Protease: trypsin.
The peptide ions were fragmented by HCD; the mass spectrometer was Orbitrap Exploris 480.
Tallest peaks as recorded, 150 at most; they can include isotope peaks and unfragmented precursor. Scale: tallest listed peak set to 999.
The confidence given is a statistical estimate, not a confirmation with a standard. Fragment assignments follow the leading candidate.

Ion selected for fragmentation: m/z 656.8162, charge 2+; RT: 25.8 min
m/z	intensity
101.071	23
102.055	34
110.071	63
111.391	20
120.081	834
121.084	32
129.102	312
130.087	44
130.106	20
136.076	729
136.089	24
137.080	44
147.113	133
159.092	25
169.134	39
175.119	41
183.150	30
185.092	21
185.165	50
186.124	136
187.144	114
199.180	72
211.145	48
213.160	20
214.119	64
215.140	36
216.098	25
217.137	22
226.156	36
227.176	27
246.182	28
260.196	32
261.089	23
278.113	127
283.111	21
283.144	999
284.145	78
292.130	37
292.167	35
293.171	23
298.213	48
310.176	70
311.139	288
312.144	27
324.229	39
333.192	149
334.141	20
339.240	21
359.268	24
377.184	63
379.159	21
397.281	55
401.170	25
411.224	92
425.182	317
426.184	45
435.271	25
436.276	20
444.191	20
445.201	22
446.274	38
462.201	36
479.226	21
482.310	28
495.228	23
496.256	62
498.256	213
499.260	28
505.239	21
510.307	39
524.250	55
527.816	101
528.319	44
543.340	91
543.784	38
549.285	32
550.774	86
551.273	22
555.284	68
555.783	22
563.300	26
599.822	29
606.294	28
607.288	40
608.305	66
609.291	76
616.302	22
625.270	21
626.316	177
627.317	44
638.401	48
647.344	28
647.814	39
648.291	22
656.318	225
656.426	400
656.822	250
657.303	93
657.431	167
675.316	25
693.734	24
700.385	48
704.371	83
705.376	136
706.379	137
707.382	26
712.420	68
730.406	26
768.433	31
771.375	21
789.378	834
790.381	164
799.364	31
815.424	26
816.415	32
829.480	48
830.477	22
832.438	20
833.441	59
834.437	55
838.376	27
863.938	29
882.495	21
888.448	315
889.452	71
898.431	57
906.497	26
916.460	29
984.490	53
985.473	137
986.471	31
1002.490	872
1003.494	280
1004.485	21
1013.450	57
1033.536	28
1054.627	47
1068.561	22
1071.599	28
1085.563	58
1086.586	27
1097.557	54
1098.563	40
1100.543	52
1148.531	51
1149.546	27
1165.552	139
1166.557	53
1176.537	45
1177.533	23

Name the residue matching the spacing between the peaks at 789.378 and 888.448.
Measured gap 99.070 versus residue mass 99.068: a match to valine (V).

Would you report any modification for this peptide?
No, none to report.

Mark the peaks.
- y1 +K, 147.113
- y2 +Y, 310.176
- y3 +T, 411.224
- y4 +S, 498.256
- y5 +Q, 626.316
- y6 +Y, 789.378
- y7 +V, 888.448
- y8 +N, 1002.490
- y9 +Y, 1165.552
- b2 +FY, 311.139
- b3 +N, 425.182
- b4 +V, 524.250
- y1-H2O, 129.102
- y1-NH3, 130.087
- y2-H2O, 292.167
- y5-H2O, 608.305
- y5-NH3, 609.291
- y6-H2O, 771.375
- y9-NH3, 1148.531
- a2, 283.144
- a4, 496.256
- precursor-H2O^2, 647.814
- NV-CO internal, 186.124
- NV internal, 214.119
- QS internal, 216.098
- YN internal, 278.113
- YQ internal, 292.130
- YNV internal, 377.184
- YQS internal, 379.159
- NVYQ internal, 505.239
- imm. Q, 101.071
- imm. F, 120.081
- imm. Y, 136.076
- imm. F M+1, 121.084
- y1-H2O M+1, 130.106
- imm. Y M+1, 137.080
- a2 M+1, 284.145
- b2 M+1, 312.144
- b3 M+1, 426.184
- y4 M+1, 499.260
- y5 M+1, 627.317
- y6 M+1, 790.381
- y7 M+1, 889.452
- y9 M+1, 1166.557

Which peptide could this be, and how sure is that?
1. FYNVYQSTYK: almost certain
Likely co-fragmented peptide: VIPSTDPVDLEK, 2+, precursor 656.85. Ions: b2 213.160, y6 700.385, y8 916.460, y9 1003.494, y10 1100.543